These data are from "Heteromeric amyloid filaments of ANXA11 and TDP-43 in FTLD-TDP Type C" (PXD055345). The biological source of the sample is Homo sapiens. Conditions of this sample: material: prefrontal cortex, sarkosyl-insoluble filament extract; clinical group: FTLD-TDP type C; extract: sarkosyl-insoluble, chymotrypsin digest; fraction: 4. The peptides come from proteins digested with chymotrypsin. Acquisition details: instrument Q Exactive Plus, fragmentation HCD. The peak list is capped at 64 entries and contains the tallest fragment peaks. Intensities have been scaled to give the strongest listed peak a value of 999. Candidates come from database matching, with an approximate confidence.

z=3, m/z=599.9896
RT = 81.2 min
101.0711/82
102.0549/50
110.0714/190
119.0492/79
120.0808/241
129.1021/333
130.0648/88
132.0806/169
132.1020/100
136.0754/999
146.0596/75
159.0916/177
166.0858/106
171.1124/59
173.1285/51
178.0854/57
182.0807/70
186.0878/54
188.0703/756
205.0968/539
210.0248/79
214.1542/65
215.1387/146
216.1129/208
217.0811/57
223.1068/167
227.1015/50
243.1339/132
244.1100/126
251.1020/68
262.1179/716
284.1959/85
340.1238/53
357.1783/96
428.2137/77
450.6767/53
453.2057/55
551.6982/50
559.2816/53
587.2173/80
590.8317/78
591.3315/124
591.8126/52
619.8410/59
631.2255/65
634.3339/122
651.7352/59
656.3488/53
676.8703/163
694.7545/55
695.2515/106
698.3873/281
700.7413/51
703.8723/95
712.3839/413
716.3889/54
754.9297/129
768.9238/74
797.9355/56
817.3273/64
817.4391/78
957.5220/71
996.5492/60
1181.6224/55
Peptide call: IENAKQVGRLENAIGW (0.99)
Mods: none
Calculated mass: 1796.9533 Da
Cleavages seen: 9 of 15
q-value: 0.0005
Protein: COP9 signalosome complex subunit 5 (COPS5, Q92905)
Organism: Homo sapiens
Fragment annotation:
mz,ion
262.12,y2+
205.10,y1+
712.38,b13++
159.09,Imm-W
676.87,b12++
215.14,a2+
243.13,b2+
244.11,y2-H2O+
357.18,b3+
703.87,b13-NH3++
101.07,Imm-Q
428.21,b4+
768.92,b14++
996.55,b9+
619.84,b11++
102.05,Imm-E